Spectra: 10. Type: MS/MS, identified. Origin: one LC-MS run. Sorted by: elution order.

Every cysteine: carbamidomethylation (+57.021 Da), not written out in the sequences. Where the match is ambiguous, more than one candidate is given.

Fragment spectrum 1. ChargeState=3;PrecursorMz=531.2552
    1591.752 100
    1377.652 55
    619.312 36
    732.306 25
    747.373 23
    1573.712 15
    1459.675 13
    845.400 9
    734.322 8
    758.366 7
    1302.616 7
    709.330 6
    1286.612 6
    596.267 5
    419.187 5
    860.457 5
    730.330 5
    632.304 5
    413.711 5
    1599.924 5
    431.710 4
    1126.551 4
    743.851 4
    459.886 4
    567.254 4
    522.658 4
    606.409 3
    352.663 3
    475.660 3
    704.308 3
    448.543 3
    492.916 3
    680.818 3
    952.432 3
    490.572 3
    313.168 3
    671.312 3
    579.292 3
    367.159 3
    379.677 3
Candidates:
1. DVNHEHLQSIEDR	99%
Calculated mass: 1590.7386 Da | Precursor mass error: +3.2 ppm | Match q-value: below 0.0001
What each peak is:
ion	m/z
y3+	419.187
y5+	619.312
y6+	747.373
y7+	860.457
y9+	1126.551
y10++	632.304
y11+	1377.652
y12+++	492.916
b6+	732.306
b7+	845.400
b11+	1302.616
b12++	709.330
y6-NH3+	730.330
y11-NH3++	680.818
y12-NH3+	1459.675
prec+	1591.752

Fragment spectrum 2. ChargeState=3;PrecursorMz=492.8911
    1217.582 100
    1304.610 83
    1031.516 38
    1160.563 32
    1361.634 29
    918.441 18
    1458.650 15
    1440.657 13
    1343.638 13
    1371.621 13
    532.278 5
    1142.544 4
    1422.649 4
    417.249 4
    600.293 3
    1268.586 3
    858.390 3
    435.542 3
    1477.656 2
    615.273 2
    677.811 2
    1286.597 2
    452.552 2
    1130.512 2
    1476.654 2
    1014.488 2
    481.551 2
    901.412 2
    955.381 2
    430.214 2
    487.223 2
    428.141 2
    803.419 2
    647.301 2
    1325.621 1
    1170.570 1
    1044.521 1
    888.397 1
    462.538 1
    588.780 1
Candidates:
1. DGSGELDRDDLER	99%
Calculated mass: 1475.6488 Da | Precursor mass error: +1.8 ppm | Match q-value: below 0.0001
What each peak is:
ion	m/z
y3+	417.249
y4+	532.278
y5+	647.301
y6+	803.419
y7+	918.441
y8+	1031.516
y9+	1160.563
y10+	1217.582
y11+	1304.610
y11+++	435.542
y12+	1361.634
y7-NH3+	901.412
y8-NH3+	1014.488
y9-H2O+	1142.544
y10-H2O++	600.293
y11-H2O+	1286.597
y12-H2O+	1343.638
b5-H2O+	428.141
prec-NH3+++	487.223
prec+	1476.654
prec+ isotope	1477.656

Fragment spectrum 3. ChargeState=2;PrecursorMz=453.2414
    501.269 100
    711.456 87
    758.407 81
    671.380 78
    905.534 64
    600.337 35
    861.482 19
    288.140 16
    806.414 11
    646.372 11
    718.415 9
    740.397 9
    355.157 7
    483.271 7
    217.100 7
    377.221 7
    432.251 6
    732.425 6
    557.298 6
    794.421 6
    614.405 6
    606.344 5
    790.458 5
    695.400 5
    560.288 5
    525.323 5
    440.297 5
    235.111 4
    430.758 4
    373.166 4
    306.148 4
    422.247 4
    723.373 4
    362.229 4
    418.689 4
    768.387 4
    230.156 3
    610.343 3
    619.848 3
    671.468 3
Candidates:
1. FSAVPDAAK	99%
Calculated mass: 904.4654 Da | Precursor mass error: +3.1 ppm | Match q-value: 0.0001
What each peak is:
ion	m/z
y5+	501.269
y6+	600.337
y7+	671.380
y8+	758.407
b2+	235.111
b3+	306.148
y8-H2O+	740.397
b2-H2O+	217.100
b3-H2O+	288.140

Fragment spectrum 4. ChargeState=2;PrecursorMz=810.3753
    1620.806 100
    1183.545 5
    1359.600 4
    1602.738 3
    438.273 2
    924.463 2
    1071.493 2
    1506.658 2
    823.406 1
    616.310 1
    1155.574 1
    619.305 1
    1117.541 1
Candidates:
1. IFCQM[+15.9949]TGFGGTTQR	90%
Calculated mass: 1618.7232 Da | Precursor mass error: +7.9 ppm | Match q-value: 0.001
What each peak is:
ion	m/z
y6+	619.305
y8+	823.406
y9+	924.463
y10+	1071.493
y12+	1359.600
y13+	1506.658

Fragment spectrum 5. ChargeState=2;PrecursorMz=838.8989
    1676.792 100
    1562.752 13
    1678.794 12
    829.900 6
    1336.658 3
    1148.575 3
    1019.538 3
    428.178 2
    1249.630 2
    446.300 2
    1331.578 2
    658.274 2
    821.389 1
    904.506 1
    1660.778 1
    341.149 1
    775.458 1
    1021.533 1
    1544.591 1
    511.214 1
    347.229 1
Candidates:
1. NPESTEDEESIVTVK	99%
Calculated mass: 1675.7788 Da | Precursor mass error: +2.6 ppm | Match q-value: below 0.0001
What each peak is:
ion	m/z
y3+	347.229
y4+	446.300
y7+	775.458
y8+	904.506
y9+	1019.538
y10+	1148.575
y11+	1249.630
y12+	1336.658
y14+	1562.752
b3+	341.149
b4+	428.178
b6+	658.274
b5-H2O+	511.214
prec-H2O++	829.900
prec+	1676.792

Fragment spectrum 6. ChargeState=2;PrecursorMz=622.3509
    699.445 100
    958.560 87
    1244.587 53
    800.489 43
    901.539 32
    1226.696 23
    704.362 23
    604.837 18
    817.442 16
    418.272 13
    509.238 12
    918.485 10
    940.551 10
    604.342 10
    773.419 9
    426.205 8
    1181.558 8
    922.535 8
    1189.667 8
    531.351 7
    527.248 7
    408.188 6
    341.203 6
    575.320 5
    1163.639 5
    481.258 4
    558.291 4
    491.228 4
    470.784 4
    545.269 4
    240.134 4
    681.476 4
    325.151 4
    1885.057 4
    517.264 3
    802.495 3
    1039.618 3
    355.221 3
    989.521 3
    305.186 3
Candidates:
1. EGVGTTPAILGTK	99%
Calculated mass: 1242.6820 Da | Precursor mass error: +4.2 ppm | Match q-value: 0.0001
What each peak is:
ion	m/z
y3+	305.186
y4+	418.272
y5+	531.351
y7+	699.445
y8+	800.489
y9+	901.539
y10+	958.560
y10-H2O+	940.551
y10-H2O++	470.784
y11-H2O+	1039.618
b4-H2O+	325.151
b5-H2O+	426.205
b6-H2O+	527.248

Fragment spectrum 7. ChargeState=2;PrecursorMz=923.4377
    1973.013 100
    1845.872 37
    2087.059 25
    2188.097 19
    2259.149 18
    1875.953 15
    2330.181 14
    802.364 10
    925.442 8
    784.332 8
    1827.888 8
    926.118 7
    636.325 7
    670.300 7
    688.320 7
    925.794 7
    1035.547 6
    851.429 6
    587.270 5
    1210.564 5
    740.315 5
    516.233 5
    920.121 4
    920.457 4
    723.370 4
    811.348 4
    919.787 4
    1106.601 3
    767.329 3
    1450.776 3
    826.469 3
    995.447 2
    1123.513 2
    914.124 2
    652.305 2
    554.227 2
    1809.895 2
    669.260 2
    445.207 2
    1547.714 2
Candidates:
1. YFDQDAALAQSPQTYK	90%
Calculated mass: 1844.8581 Da | Precursor mass error: +1.5 ppm | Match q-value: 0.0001
What each peak is:
ion	m/z
y5+	636.325
y6+	723.370
y7+	851.429
y9+	1035.547
y10+	1106.601
b4+	554.227
b5+	669.260
b9+	995.447
b10+	1123.513
prec+	1845.872

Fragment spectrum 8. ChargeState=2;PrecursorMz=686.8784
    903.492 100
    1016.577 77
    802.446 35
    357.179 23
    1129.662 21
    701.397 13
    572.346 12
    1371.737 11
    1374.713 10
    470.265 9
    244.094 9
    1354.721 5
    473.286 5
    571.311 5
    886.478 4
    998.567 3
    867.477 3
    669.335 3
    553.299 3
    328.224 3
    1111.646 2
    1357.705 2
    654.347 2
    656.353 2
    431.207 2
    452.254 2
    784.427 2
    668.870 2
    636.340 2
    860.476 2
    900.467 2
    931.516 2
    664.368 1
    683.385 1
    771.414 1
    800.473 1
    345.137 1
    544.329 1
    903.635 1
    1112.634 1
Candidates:
1. DQIITTEVNIAR	99%
Calculated mass: 1371.7358 Da | Precursor mass error: +4.7 ppm | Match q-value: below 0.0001
What each peak is:
ion	m/z
y4+	473.286
y6+	701.397
y7+	802.446
y8+	903.492
y8++	452.254
y9+	1016.577
y10+	1129.662
b2+	244.094
b3+	357.179
b4+	470.265
b5+	571.311
b8+	900.467
y6-H2O+	683.385
y7-H2O+	784.427
y9-H2O+	998.567
y10-H2O+	1111.646
y10-NH3+	1112.634
b5-H2O+	553.299
b6-H2O+	654.347
int(IIT)	328.224

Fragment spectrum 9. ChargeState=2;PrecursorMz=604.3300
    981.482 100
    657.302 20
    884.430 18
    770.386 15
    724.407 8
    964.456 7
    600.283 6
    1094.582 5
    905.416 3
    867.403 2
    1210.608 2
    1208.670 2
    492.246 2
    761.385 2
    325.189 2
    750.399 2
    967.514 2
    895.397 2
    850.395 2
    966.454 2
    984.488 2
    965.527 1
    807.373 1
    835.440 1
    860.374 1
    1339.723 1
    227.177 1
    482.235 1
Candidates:
1. ILPNLGFYDR	99%
Calculated mass: 1206.6397 Da | Precursor mass error: +4.7 ppm | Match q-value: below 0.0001
What each peak is:
ion	m/z
y4+	600.283
y5+	657.302
y6+	770.386
y7+	884.430
y8+	981.482
b2+	227.177
y7-NH3+	867.403
y8-NH3+	964.456
y8-H2O++	482.235
int(LPN)	325.189

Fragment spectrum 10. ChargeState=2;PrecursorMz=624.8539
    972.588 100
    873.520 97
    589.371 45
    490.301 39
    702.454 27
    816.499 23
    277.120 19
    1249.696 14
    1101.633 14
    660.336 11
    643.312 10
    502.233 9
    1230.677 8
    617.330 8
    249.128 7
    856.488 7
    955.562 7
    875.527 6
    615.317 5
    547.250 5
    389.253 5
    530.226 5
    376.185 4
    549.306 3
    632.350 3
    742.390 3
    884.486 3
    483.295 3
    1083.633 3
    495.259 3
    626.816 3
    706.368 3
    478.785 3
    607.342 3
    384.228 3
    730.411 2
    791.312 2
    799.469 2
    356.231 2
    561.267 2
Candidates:
1. FEVGNLVTITR	99%
Calculated mass: 1247.6874 Da | Precursor mass error: +4.7 ppm | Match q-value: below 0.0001
What each peak is:
ion	m/z
y3+	389.253
y4+	490.301
y5+	589.371
y6+	702.454
y7+	816.499
y8+	873.520
y9+	972.588
y10+	1101.633
b2+	277.120
b3+	376.185
b5+	547.250
b6+	660.336
y7-NH3+	799.469
y8-NH3+	856.488
y9-NH3+	955.562
b5-NH3+	530.226
b6-NH3+	643.312
a2+	249.128
int(VGNL)	384.228

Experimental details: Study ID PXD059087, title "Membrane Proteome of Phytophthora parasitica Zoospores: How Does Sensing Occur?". The biological source of the sample is Phytophthora nicotianae. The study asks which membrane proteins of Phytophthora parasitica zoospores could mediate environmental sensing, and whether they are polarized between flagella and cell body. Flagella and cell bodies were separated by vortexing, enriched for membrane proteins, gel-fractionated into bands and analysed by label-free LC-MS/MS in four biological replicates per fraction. Recorded for this sample: material: zoospore flagella membrane fraction; time: zoospore stage; medium: V8 liquid medium, then 2% water agar for 7 days, zoospores released in water; extract: membrane-enriched (Mem-PER), SDS-PAGE gel band in-gel tryptic digest. enzyme=trypsin. Acquisition instrument: timsTOF Pro.